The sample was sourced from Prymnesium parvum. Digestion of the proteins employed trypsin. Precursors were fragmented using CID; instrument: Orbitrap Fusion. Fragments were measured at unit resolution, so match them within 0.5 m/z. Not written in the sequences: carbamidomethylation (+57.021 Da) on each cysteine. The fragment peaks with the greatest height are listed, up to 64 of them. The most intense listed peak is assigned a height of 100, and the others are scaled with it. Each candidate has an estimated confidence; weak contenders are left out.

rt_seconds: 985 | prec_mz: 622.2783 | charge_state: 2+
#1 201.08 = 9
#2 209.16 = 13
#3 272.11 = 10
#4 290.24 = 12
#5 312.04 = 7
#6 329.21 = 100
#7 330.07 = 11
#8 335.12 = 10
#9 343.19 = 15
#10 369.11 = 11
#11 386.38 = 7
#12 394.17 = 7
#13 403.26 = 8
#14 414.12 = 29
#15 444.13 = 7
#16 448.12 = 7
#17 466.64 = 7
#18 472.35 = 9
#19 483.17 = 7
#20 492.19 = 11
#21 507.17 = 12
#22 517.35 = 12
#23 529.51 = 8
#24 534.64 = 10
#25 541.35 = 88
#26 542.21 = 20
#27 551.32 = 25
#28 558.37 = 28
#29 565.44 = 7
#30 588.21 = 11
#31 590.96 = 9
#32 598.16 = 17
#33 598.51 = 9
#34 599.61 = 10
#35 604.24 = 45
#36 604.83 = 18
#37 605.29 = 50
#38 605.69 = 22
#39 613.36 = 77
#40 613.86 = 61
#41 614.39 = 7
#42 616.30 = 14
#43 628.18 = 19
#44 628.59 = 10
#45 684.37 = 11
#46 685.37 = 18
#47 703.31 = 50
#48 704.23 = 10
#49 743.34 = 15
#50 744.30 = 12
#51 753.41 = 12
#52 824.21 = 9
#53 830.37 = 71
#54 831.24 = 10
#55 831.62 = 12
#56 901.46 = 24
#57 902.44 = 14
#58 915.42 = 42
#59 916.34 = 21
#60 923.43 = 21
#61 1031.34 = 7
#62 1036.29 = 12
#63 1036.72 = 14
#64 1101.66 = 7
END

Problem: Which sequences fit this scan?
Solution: AAAEASDSPDPGR (confidence 99%)

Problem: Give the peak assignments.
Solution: 312.04 = y3-NH3, 329.21 = y3, 343.19 = b4, 386.38 = a5, 414.12 = b5, 444.13 = y4, 483.17 = b6-H2O, 541.35 = y5, 542.21 = y5 M+1, 551.32 = y11++, 613.36 = precursor-H2O++, 616.30 = b7, 628.18 = y6, 685.37 = b8-H2O, 703.31 = b8, 704.23 = b8 M+1, 743.34 = y7, 830.37 = y8, 831.24 = y8 M+1, 901.46 = y9, 902.44 = y9 M+1, 915.42 = b10, 916.34 = b10 M+1, 1101.66 = y11

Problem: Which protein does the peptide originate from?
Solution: UDP-N-acetylglucosamine--peptide N-acetylglucosaminyltransferase SPINDLY (AB1Y20_001486, A0AB34K8I6), residues 287 to 299.

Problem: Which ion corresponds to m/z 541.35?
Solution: At m/z 541.35 the ion is y5, which denotes the last 5 residues (PDPGR), charge 1+.